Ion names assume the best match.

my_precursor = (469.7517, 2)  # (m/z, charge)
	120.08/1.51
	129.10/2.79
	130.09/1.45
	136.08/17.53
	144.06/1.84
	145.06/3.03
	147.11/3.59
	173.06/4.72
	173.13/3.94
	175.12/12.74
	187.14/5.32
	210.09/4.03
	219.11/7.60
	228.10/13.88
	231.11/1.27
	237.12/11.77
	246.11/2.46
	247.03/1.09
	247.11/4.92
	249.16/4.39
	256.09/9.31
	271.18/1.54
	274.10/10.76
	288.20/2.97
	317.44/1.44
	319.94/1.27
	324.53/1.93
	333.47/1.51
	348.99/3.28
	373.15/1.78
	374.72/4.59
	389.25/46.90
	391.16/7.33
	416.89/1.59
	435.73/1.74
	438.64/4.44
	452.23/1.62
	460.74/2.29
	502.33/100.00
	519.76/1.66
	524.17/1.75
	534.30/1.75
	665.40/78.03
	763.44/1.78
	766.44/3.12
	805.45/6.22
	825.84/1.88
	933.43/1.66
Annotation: 136.08 = Y immonium, 145.06 = a2, 173.06 = b2, 175.12 = y1, 246.11 = a3, 256.09 = b3-H2O, 271.18 = y2-NH3, 274.10 = b3, 288.20 = y2, 374.72 = y6-H2O²⁺, 389.25 = y3, 460.74 = parent-H2O²⁺, 502.33 = y4, 665.40 = y5, 766.44 = y6, 805.45 = y7-H2O
Leading candidate: DGTYLTLR - confident
Molecular formula: C41H67N11O14
Calculated mass: 937.4869 Da
Cleavages seen: 6 of 7
Taxon: Arabidopsis thaliana
Observed mass: 937.489 Da
Order not shown by the fragments: D1-G2

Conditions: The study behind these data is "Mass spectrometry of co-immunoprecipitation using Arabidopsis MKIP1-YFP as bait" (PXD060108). The biological source of the sample is Arabidopsis thaliana. Sample details: strain: Col-0; extract: anti-YFP co-immunoprecipitate. The peptides come from proteins digested with trypsin. Acquisition was done on Q Exactive. Note that fragments of known charge are reported as if singly charged.